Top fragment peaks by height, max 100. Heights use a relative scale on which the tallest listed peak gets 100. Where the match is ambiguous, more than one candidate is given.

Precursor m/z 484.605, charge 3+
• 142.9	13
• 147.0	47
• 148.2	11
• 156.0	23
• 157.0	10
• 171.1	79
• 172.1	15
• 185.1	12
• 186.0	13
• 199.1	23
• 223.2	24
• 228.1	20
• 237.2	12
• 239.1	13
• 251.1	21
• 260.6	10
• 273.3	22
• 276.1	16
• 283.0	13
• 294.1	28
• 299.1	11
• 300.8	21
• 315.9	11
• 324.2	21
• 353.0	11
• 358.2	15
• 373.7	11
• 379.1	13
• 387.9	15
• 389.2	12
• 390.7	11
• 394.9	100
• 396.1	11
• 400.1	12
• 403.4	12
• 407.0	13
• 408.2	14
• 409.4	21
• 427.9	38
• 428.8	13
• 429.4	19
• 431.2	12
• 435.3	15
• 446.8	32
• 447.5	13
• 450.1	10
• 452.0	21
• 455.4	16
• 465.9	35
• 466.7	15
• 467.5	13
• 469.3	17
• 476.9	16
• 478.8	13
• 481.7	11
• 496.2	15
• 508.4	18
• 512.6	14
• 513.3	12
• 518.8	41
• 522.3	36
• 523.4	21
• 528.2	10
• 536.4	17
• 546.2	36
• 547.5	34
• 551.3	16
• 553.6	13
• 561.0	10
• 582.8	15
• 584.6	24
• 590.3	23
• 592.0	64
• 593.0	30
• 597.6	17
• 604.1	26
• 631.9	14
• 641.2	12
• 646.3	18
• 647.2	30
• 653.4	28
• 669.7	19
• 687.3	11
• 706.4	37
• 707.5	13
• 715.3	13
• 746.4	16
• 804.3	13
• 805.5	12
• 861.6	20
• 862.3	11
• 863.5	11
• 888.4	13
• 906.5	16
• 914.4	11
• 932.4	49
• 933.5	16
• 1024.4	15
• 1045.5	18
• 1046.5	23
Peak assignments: {"147.0": "y1 +K", "546.2": "y4 +HYV", "647.2": "y5 +T", "746.4": "y6 +V", "373.7": "y6++", "431.2": "y7++ +D", "932.4": "y8 +A", "466.7": "y8++", "1045.5": "y9 +I", "592.0": "y10++ +H", "394.9": "y10+++", "427.9": "y11+++ +V", "669.7": "y12++ +G", "171.1": "b2 +LG", "260.6": "b5++ +VHI", "706.4": "b7 +AD", "403.4": "b8++ +V", "906.5": "b9 +T", "522.3": "b10++ +H", "653.4": "b12++ +YV", "228.1": "y2-H2O", "389.2": "b4-H2O", "888.4": "b9-H2O", "707.5": "b7 13C", "933.5": "y8 13C"}
Top candidate: LGVHIADVTHYVK
Conf.: firm, 99%
Close rivals: none
Modifications: none
Chemical formula: C67H106N18O18
Calculated monoisotopic mass: 1450.7932 Da
Share of listed intensity explained: 37%
Cleavages seen: 11 of 12
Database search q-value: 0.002
From protein: Ribonuclease R (rnr, D6GTG6)
Precursor neutral mass: 1450.793 Da

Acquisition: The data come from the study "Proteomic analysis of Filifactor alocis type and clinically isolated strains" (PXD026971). Source organism: Filifactor alocis. Recorded for this sample: material: cells; medium: fastidious anaerobe agar; time: 3 days; extract: tryptic digest (PreOmics iST). Digestion of the proteins employed trypsin. Instrument = Orbitrap Fusion; fragmentation = HCD. Expect fragment mass errors of up to 0.5 m/z.